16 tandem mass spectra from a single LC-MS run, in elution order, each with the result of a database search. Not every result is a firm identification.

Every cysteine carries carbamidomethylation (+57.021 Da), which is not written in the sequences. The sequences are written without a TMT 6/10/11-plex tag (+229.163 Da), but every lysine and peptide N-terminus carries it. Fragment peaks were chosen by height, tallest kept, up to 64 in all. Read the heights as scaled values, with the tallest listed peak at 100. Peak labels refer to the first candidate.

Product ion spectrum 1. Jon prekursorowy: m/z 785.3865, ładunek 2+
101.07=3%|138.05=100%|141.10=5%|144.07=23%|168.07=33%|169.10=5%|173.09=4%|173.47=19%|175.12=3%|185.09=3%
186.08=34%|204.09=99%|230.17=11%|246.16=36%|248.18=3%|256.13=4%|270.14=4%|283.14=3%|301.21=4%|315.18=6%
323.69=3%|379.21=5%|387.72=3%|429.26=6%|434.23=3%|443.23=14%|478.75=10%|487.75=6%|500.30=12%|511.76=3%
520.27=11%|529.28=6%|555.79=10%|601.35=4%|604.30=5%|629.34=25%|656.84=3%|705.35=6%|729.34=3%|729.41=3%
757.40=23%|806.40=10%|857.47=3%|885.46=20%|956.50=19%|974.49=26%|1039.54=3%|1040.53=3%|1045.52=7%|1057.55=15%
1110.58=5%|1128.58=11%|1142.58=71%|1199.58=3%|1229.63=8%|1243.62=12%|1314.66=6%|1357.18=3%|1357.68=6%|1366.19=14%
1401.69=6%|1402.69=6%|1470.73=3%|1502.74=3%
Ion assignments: no ion series assigned
Top hit: none found

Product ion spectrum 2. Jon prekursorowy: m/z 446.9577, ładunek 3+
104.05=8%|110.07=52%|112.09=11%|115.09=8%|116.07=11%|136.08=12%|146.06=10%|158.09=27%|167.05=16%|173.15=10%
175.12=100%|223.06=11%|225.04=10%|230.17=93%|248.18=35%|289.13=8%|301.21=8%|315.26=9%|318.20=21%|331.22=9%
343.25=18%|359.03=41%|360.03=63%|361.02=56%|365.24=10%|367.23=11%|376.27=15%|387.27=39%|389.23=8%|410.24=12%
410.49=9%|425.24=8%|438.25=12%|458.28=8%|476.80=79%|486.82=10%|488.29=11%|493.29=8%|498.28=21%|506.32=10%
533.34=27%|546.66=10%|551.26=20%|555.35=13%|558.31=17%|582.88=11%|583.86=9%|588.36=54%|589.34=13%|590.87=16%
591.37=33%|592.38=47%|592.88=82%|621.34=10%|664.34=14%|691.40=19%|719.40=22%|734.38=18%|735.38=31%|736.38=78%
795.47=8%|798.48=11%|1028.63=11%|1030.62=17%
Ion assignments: 175.12 [y1+ +R], 387.27 [y3+ +IV], 486.82 [y6++ +LKD], 367.23 [b1+ +H], 476.80 [b4++ +LKD], 533.34 [b5++ +I], 582.88 [b6++ +V], 158.09 [y1-NH3+], 110.07 [imm. H], 112.09 [imm. R-NH3], 230.17 [whole tag]
Top hit: HLKDIVR
Assignment confidence: 30%

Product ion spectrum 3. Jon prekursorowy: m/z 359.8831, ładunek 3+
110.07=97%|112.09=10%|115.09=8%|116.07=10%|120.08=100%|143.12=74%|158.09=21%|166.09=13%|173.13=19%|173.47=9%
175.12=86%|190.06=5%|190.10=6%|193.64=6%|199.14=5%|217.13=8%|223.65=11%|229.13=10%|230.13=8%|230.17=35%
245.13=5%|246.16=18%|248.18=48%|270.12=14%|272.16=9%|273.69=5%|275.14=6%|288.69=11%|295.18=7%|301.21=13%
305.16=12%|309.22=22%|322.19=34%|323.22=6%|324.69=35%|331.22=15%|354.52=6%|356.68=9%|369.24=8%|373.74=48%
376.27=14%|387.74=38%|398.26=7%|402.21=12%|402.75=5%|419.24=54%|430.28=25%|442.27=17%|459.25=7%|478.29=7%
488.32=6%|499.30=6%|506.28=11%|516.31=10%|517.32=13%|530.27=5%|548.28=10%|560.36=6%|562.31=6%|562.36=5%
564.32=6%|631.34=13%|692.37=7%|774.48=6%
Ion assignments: 175.12 [y1+ +R], 246.16 [y2+ +A], 430.28 [y4+ +AI], 692.37 [y6+ +FD], 193.64 [b1++ +R], 324.69 [b3++ +FD], 158.09 [y1-NH3+], 229.13 [y2-NH3+], 516.31 [b2-NH3+], 631.34 [b3-NH3+], 112.09 [imm. R-NH3], 120.08 [imm. F], 230.17 [whole tag]
Top hit: RFDAIAR
Assignment confidence: 50%

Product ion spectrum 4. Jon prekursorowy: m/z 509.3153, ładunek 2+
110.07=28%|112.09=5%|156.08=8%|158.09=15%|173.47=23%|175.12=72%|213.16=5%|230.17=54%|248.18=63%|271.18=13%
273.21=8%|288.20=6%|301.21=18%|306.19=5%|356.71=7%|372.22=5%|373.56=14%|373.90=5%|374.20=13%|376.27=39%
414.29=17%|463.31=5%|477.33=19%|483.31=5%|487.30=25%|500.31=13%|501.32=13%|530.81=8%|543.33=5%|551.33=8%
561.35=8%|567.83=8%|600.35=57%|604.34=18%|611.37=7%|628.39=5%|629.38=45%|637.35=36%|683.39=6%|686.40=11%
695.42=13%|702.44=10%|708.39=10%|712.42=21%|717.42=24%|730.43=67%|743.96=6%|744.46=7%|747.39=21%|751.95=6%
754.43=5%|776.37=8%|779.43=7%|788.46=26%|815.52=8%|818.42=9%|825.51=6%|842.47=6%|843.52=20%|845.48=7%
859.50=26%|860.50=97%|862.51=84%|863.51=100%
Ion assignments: 175.12 [y1+ +R], 288.20 [y2+ +L], 604.34 [y5+ +SQT], 717.42 [y6+ +L], 301.21 [b1+ +A], 414.29 [b2+ +L], 501.32 [b3+ +S], 629.38 [b4+ +Q], 730.43 [b5+ +T], 843.52 [b6+ +L], 158.09 [y1-NH3+], 271.18 [y2-NH3+], 372.22 [y3-NH3+], 483.31 [b3-H2O+], 611.37 [b4-H2O+], 712.42 [b5-H2O+], 273.21 [a1+], 702.44 [a5+], 815.52 [a6+], 500.31 [prec-H2O++], 112.09 [imm. R-NH3], 230.17 [whole tag]
Top hit: ALSQTLR
Assignment confidence: 80%

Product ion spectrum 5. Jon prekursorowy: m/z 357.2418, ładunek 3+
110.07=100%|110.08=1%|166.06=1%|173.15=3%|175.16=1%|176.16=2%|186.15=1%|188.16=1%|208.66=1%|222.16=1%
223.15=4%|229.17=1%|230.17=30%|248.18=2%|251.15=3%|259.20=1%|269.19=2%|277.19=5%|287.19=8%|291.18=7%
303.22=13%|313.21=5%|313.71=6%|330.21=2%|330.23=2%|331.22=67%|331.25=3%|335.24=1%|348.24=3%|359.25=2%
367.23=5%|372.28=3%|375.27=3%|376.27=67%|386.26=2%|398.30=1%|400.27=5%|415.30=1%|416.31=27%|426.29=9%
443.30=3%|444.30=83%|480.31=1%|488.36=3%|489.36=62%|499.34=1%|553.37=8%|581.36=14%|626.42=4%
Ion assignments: no ion series assigned
Top hit: unknown

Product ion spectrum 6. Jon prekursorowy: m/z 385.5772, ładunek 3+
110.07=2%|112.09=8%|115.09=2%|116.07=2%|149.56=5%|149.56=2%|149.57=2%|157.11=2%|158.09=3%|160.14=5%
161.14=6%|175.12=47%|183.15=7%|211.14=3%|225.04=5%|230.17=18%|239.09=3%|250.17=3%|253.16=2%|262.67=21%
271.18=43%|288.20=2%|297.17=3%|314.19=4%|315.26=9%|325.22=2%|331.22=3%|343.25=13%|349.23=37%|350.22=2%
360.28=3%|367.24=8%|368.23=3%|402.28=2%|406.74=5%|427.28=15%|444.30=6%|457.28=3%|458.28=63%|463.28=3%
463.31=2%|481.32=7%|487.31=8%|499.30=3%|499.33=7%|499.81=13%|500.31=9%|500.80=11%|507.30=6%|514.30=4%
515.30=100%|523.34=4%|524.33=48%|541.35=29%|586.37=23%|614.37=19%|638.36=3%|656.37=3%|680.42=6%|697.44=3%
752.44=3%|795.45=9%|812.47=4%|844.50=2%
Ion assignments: 175.12 [y1+ +R], 288.20 [y2+ +L], 444.30 [y3+ +R], 541.35 [y4+ +P], 271.18 [y4++], 331.22 [b1+ +T], 614.37 [b4+ +SVP], 157.11 [y1-H2O+], 158.09 [y1-NH3+], 427.28 [y3-NH3+], 524.33 [y4-NH3+], 262.67 [y4-NH3++], 586.37 [a4+], 367.24 [int PRL], 112.09 [imm. R-NH3], 230.17 [whole tag]
Top hit: TSVPPRLR
Assignment confidence: 30%
Could also be: TSPVPRLR (prob. 25%)
The peaks leave doubt about the order of one residue pair.

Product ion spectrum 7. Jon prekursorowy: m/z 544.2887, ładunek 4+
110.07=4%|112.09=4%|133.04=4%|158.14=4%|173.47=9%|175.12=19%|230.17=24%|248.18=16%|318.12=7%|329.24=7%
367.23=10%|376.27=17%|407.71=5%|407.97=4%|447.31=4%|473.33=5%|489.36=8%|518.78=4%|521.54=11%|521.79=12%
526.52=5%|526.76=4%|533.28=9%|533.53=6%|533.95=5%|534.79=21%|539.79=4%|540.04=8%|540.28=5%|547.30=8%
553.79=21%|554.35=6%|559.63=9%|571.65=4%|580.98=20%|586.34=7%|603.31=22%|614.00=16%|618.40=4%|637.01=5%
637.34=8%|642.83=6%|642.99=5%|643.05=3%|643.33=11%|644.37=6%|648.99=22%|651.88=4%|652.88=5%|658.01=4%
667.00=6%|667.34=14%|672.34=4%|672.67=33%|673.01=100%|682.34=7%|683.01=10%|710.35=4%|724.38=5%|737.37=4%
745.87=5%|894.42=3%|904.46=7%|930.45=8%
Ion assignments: no ion series assigned
Top hit: unassigned

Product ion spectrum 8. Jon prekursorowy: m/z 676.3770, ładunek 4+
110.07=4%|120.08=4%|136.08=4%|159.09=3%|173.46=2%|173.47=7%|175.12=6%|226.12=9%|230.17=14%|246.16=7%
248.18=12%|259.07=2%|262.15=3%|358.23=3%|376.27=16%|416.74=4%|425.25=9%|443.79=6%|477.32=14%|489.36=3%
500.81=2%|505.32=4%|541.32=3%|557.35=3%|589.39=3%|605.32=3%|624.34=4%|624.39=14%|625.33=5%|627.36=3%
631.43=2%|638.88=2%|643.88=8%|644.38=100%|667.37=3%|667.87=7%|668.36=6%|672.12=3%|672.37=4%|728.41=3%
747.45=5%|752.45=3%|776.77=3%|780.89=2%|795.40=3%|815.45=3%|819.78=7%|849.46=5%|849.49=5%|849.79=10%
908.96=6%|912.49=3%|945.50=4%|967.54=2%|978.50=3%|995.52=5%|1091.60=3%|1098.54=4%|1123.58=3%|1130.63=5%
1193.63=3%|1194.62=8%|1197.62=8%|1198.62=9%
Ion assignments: 175.12 [y1+ +R], 246.16 [y2+ +A], 1098.54 [y10+], 795.40 [y14++], 908.96 [y16++ +NL], 443.79 [b4++], 500.81 [b5++ +N], 557.35 [b6++ +L], 638.88 [b7++ +Y], 776.77 [b17+++], 819.78 [b18+++ +E], 672.12 [prec-NH3++++], 136.08 [imm. Y], 230.17 [whole tag], 672.37 [prec-NH3++++ isotope]
Top hit: KAIDNLYATRPPLAESEEAR
Assignment confidence: 85%
Elemental formula: C113[13C]8H198N30[15N]2O37
Precursor mass error: -0.6 ppm
Bond coverage: 8 of 19
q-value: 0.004
Residues whose order the peaks leave open: K1-D4, A8-R10, P11-E17

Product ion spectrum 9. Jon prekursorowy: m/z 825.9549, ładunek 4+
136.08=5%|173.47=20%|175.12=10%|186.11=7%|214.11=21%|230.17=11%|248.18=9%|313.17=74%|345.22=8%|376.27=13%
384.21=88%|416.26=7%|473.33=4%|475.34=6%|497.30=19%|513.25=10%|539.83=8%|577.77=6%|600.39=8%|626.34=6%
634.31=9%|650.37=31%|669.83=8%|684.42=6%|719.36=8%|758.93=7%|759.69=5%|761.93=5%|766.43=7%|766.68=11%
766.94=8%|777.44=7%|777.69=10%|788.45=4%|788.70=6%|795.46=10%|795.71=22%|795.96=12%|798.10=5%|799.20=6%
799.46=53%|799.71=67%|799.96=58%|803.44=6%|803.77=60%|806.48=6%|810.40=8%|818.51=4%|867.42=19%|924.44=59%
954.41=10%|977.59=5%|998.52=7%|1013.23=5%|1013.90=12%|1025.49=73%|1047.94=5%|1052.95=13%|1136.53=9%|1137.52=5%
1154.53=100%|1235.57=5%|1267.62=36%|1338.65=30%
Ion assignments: no ion series assigned
Top hit: unidentified

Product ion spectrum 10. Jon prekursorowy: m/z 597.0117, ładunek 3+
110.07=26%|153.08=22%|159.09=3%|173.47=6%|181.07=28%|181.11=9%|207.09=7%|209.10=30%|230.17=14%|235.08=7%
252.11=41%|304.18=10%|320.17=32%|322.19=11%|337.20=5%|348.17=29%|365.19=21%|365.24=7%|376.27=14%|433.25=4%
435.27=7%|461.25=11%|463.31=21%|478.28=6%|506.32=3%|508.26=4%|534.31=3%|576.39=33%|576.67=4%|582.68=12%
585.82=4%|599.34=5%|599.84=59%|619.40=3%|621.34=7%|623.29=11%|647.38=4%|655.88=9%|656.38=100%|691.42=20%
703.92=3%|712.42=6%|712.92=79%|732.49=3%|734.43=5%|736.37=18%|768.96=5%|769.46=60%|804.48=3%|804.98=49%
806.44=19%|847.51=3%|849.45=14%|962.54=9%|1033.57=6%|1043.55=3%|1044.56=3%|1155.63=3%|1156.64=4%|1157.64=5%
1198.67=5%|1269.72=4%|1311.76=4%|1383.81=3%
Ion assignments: no ion series assigned
Top hit: no peptide assigned

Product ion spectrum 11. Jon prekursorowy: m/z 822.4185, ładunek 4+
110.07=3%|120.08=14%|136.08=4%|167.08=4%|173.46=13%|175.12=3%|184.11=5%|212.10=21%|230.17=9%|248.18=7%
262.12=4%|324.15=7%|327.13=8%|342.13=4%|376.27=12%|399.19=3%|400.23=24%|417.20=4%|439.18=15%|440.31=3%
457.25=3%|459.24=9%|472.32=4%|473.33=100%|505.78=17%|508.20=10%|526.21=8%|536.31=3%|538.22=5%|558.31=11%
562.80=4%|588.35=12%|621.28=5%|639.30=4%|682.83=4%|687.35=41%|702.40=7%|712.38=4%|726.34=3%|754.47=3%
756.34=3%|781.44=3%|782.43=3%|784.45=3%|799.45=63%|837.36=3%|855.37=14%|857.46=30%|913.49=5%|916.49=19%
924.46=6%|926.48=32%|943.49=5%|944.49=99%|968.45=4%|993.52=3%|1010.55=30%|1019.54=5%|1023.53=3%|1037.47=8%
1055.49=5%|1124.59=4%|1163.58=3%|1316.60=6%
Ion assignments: no ion series assigned
Top hit: unidentified

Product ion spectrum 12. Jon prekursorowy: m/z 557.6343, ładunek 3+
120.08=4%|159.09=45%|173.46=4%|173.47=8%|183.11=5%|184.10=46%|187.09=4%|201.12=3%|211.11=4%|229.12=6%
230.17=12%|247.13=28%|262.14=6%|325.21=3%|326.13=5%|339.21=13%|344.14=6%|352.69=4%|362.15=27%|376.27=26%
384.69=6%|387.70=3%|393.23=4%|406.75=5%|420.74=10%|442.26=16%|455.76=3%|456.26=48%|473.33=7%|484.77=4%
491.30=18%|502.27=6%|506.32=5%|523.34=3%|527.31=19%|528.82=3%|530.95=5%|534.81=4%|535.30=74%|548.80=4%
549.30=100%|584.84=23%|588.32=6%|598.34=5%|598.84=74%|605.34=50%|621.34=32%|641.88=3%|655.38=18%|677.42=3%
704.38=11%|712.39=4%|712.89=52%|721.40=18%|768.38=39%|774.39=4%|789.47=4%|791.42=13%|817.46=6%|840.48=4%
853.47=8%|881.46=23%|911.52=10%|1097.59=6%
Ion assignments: no ion series assigned
Top hit: unassigned

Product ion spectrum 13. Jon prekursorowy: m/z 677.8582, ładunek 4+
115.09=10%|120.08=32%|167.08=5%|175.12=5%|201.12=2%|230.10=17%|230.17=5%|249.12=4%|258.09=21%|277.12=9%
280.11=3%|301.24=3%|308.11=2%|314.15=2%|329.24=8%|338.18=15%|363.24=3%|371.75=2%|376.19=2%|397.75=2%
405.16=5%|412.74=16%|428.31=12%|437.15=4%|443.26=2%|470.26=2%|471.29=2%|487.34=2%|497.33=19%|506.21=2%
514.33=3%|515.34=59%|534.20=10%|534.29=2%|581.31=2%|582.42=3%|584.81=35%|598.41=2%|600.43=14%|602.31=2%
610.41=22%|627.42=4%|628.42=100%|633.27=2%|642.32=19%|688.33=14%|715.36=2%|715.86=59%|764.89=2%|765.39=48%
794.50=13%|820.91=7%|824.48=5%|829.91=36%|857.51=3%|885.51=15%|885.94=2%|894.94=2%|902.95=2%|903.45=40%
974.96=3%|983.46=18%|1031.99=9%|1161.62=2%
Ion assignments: no ion series assigned
Top hit: none found

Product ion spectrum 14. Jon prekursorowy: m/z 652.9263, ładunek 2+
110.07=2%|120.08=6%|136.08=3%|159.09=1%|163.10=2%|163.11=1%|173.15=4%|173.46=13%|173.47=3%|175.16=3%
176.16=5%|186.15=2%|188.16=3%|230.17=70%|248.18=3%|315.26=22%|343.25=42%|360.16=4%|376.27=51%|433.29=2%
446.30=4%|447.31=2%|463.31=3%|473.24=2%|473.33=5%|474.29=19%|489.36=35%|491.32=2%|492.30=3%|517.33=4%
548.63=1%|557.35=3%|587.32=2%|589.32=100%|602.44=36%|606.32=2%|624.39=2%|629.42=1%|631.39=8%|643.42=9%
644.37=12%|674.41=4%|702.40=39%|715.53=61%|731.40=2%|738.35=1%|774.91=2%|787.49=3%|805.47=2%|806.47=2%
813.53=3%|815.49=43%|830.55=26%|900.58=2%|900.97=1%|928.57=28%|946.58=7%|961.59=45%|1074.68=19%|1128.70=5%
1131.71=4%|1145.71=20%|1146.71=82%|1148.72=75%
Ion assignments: no ion series assigned
Top hit: not identified
Seems to contain ions of: LMDILLK [z=2] - 376.27 [y1+], 474.29 [b2+], 489.36 [y2+], 589.32 [b3+], 602.44 [y3+], 702.40 [b4+], 715.53 [y4+], 815.49 [b5+], 830.55 [y5+], 928.57 [b6+], 961.59 [y6+]

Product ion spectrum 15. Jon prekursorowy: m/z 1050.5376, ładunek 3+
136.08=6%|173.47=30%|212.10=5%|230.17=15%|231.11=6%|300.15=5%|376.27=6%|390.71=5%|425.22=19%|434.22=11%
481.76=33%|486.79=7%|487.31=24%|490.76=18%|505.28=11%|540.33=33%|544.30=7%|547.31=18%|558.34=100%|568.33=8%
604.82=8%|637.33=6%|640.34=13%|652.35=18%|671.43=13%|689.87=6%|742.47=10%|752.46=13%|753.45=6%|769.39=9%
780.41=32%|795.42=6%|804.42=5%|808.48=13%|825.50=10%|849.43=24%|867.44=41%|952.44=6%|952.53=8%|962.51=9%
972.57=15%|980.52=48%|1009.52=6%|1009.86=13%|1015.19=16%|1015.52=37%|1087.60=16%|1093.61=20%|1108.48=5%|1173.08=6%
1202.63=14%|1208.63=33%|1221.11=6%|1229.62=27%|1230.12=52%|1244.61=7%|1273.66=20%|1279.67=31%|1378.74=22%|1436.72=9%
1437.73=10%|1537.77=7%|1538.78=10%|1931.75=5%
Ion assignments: no ion series assigned
Top hit: unidentified

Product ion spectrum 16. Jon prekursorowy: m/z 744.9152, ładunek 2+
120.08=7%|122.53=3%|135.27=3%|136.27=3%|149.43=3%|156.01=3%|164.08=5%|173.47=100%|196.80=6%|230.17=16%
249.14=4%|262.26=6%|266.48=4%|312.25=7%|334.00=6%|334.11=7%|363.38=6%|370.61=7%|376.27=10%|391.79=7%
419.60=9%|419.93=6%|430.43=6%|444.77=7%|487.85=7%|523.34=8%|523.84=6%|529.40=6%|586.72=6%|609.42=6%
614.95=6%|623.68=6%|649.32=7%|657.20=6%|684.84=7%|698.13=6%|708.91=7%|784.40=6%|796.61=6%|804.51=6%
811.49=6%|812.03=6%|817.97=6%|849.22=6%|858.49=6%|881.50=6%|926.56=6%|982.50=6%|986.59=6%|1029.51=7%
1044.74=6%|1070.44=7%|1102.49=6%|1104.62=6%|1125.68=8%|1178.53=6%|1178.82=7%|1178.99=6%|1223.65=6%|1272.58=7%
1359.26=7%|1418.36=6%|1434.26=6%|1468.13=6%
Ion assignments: no ion series assigned
Top hit: not identified

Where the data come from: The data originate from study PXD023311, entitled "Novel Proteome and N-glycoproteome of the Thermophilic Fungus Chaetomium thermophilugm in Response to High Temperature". Taxon: Thermochaetoides thermophila. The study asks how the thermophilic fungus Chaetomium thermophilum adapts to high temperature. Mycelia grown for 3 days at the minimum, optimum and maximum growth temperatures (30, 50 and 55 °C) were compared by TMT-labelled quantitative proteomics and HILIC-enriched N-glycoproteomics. The sample: strain: CGMCC 3.17990; material: mycelium; medium: CCM medium; time: 3 days growth; temperature: 30, 50 and 55 °C mixed in one TMT set; fraction: 5. Enzyme: trypsin. Run on Q Exactive Plus, fragmented with HCD.